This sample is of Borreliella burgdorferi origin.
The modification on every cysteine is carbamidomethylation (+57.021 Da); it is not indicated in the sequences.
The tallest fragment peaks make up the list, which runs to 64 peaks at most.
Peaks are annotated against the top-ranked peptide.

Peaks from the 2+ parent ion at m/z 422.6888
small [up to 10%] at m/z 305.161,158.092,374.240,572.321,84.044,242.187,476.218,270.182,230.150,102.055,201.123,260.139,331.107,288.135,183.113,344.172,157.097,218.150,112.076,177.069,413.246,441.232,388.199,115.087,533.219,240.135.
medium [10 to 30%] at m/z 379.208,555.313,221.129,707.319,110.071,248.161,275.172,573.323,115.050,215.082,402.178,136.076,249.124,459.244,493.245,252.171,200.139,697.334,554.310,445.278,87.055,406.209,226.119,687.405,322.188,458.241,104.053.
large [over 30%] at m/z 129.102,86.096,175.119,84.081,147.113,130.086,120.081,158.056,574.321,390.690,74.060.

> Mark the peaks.
129.102 y1-H2O+, 84.081 imm(K-NH3), 147.113 y1+, 130.086 y1-NH3+, 120.081 imm(F), 390.690 parent-CH4SO++, 74.060 imm(T), 248.161 y2+, 402.178 b4-CH4SO+, 493.245 y4+, 697.334 y6+, 87.055 imm(N), 104.053 imm(M), 476.218 y4-NH3+, 230.150 y2-H2O+, 288.135 b3-CH4SO+, 177.069 a2+, 533.219 b5-CH4SO+

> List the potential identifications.
#1 M[Oxidation]GFNMTK	firm

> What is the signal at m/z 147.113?
The ion observed at m/z 147.113 is y1+. It represents the last residue (K), charge 1+.

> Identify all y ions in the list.
y1, y2, y4 and y6.